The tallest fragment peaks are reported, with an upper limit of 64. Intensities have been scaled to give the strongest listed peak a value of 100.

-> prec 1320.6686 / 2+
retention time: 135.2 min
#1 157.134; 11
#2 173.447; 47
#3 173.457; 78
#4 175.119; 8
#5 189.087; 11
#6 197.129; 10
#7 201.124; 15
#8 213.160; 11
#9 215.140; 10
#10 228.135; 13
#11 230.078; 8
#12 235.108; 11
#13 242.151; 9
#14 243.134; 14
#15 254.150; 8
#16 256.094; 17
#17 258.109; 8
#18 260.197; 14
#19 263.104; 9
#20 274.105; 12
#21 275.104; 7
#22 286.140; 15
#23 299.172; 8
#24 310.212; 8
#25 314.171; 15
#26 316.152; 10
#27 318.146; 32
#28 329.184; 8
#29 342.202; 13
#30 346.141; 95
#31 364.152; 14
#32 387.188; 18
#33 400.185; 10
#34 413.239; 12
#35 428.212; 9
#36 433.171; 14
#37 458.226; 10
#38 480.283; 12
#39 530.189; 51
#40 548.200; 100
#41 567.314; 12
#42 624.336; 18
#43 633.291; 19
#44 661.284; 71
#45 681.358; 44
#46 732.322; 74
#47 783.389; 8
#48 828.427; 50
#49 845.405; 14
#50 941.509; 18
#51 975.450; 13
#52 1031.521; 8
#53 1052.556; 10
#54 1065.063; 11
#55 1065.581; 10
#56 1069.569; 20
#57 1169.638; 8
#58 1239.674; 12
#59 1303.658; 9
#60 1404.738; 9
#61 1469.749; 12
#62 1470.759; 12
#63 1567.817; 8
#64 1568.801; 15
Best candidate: [Gln->pyro-Glu]-QYASDIALEVVNDAVQIFGGSGYLK (very high)
Modifications: cyclisation to pyroglutamate on the N-terminus; Mass error: +4.1 ppm; Matched intensity: 70%; Backbone bonds with an ion: 17 of 24; Source protein: Rubredoxin (bcd, D5RDA0); Stretches of unproven order: Q1-Y2, E9-V10, V11-D13, A14-V15, G22-Y23, L24-K25
Peak assignments:
mz,ion
215.14,int(LE-CO)
228.14,int(VQ)
230.08,int(ND)
235.11,int(YA)
242.15,int(QI)
243.13,int(LE)
256.09,int(ASD-H2O)
260.20,y2
274.11,int(ASD)
275.10,b2
286.14,int(DAV)
299.17,int(AVQ)
314.17,int(ALE)
316.15,int(SDI)
318.15,a3
342.20,int(LEV)
346.14,b3
387.19,int(ASDI)
400.19,int(VNDA)
413.24,int(DIAL)
428.21,int(VVND)
433.17,b4
480.28,y4
530.19,b5-H2O
548.20,b5
567.31,y5
624.34,y6
633.29,a6
661.28,b6
681.36,y7
732.32,b7
828.43,y8
845.41,b8
941.51,y9
1069.57,y10
1239.67,y12
1567.82,y15

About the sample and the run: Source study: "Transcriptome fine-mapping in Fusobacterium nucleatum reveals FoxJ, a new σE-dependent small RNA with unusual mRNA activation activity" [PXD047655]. Sample species: Fusobacterium nucleatum subsp. nucleatum ATCC 23726. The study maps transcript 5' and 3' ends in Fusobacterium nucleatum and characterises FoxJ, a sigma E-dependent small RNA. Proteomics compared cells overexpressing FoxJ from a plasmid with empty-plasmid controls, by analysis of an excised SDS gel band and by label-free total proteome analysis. Sample details: strain: ATCC 23726; material: cells; genome: NZ_CP028109.1. Cleaved with trypsin. Fragment spectra were generated by HCD and measured on Orbitrap Fusion.